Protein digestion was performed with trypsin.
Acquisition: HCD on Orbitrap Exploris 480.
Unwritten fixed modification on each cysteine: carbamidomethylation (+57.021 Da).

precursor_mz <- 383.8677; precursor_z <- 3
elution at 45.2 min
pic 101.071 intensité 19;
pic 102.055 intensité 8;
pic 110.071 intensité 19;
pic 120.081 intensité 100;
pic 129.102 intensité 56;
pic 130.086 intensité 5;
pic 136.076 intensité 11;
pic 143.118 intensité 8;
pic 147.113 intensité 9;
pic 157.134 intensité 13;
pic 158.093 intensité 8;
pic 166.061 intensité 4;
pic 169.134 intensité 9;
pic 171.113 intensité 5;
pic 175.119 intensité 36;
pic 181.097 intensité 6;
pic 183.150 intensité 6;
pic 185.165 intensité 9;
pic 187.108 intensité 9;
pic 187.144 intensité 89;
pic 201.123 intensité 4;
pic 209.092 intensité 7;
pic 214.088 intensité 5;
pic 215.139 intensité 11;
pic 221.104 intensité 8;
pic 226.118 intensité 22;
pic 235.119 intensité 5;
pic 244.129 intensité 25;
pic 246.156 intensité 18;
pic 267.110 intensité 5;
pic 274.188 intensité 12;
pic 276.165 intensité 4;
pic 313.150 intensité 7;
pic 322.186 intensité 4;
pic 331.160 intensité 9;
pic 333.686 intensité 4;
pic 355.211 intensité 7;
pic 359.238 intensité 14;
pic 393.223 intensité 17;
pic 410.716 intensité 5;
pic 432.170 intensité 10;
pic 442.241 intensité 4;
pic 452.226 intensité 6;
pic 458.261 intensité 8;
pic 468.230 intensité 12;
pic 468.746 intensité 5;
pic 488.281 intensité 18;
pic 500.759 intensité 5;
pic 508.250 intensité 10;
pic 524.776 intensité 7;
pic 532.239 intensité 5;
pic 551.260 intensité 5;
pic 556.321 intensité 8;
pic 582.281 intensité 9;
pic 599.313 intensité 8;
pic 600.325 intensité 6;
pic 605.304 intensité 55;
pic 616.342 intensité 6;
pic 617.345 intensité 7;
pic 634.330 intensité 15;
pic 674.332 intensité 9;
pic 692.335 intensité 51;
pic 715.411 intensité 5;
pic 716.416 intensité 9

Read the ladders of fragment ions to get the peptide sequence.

Precursor (3+) at m/z 383.8677: neutral mass 1148.581 Da.

Series: y; read from: C-terminus; start: water plus a proton (19.018):
y1 175.119: +156.101 = R
y2 322.186: +147.067 = F
y3 393.223: +71.037 = A
y4 508.250: +115.027 = D
y5 605.304: +97.054 = P
y6 692.335: +87.031 = S
Remainder from the last y ion to MH+: 457.25 = an unresolved gap

Reading the b ions from the N-terminus, with a proton (1.007) as the start:
b2 215.139: +214.132 = a gap, perhaps L/I + T
b4 458.261: +243.122 = a gap, perhaps D + K, or R + S

So far the sequence reads <gap 214.132><gap 243.122>SPDAFR, with masses in place of the unread parts.

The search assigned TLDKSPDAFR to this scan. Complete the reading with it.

TL accounts for the 214.132 gap (calc. 214.132).
DK accounts for the 243.122 gap (calc. 243.122).
The whole peptide comes to 1148.583 Da, against 1148.581 measured.

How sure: 0.99
What each peak is:
120.08	F immonium
158.09	y1-NH3
175.12	y1
187.14	a2
215.14	b2
244.13	internal-DK
313.15	internal-DKS-H2O
322.19	y2
331.16	internal-DKS
393.22	y3
410.72	y7^2
458.26	b4
468.23	y8^2
508.25	y4
524.78	y9^2
605.30	y5
674.33	y6-H2O
692.34	y6
Likely co-fragmented peptide: FM(ox)HVQELAR (3+, m/z 382.86): y2 246.16, y3 359.24, b3 432.17, y4 488.28, y5 616.34, y6 715.41